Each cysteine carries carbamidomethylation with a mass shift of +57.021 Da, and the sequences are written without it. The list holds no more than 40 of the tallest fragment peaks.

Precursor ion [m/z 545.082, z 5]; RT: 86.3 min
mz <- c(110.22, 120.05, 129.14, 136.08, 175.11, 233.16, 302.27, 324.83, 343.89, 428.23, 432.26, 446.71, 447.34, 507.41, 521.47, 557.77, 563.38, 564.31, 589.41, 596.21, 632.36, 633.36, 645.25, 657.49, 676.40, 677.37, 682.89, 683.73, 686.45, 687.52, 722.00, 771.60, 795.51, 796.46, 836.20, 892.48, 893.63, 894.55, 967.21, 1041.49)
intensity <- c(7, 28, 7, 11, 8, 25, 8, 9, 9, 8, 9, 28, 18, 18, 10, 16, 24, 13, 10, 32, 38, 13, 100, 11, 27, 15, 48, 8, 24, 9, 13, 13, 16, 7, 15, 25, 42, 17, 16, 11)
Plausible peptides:
#1 YKEAALLFDEVERQHPYSIWAR: 99%
Molecular formula: C126H185N33O35 | Explained intensity: 73% | Protein: Outer membrane protein assembly factor BamD (bamD, A0A147HTL9) | Order not shown by the fragments: Y1-A5, R13-H15, S18-I19, W20-A21
Peak identities:
110.22 → immonium H
120.05 → immonium F
136.08 → immonium Y
175.11 → y(1)
432.26 → y(3)
446.71 → y(7)^2+
557.77 → y(13)^3+
563.38 → b(5)
596.21 → y(14)^3+
632.36 → y(5)
633.36 → y(5) isotope
645.25 → y(15)^3+
657.49 → y(10)^2+
676.40 → b(6)
677.37 → b(6) isotope
682.89 → y(16)^3+
722.00 → y(11)^2+
771.60 → y(12)^2+
795.51 → y(6)
796.46 → y(6) isotope
836.20 → y(13)^2+
892.48 → y(7)
893.63 → y(14)^2+
967.21 → y(15)^2+

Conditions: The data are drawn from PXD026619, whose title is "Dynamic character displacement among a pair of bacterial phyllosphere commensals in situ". The study's record names Rhizobium sp. Leaf68 and Sphingomonas sp. Leaf257. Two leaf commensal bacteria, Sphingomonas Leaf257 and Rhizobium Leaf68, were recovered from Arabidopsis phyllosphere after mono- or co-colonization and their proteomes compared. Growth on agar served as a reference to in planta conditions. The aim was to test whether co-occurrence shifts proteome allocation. Enzymatic digestion was performed using trypsin. The instrument was Orbitrap Fusion, and the fragmentation method was HCD. Low-resolution MS/MS; allow 0.5 m/z on fragment masses.